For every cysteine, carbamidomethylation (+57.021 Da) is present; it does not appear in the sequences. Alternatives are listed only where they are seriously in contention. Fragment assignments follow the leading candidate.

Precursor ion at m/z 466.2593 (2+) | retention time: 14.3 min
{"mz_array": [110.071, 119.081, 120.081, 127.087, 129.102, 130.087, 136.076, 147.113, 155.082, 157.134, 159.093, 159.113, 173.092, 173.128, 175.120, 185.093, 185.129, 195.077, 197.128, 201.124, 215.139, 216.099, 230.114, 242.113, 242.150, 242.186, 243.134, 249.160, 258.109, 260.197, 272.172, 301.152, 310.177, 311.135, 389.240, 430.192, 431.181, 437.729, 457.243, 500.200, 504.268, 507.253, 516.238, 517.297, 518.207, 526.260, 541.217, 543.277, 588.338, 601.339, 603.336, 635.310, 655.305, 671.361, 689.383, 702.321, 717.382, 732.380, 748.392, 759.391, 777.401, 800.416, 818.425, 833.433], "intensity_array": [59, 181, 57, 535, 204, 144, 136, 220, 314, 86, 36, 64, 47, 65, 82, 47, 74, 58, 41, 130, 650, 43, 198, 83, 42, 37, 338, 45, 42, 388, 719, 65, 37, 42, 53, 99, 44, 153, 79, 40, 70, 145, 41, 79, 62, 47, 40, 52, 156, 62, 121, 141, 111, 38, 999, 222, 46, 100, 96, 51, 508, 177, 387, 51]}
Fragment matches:
mz,ion
147.113,y1
260.197,y2
389.240,y3
517.297,y4
588.338,y5
689.383,y6
818.425,y7
243.134,b2
543.277,b5
129.102,y1-H2O
130.087,y1-NH3
242.186,y2-H2O
800.416,y7-H2O
215.139,a2
173.092,int(TA)
230.114,int(QE-CO)
258.109,int(QE)
301.152,int(TAQ)
430.192,int(ETAQ)
Peptide: LETAQELK 99%
Monoisotopic mass: 930.5022 Da
Explained intensity: 45%
Backbone bonds with an ion: 7 of 7
Measured neutral mass: 930.504 Da
Residues the ladder does not order: none
Probably mixed in: GPSSVEDIK/2 at m/z 466.24, with b2 155.082, b3 242.113, y4 504.268, y5 603.336, y7 777.401

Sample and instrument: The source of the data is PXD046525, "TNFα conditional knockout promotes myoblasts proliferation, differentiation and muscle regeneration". The biological material was derived from Mus musculus. Conditions of this sample: material: primary myoblasts; genotype: floxed control (Tnf flox); time: 2 days differentiation; extract: nuclear protein fraction. Proteolysis was carried out with trypsin. Instrument: Orbitrap Exploris 480; fragmentation: HCD.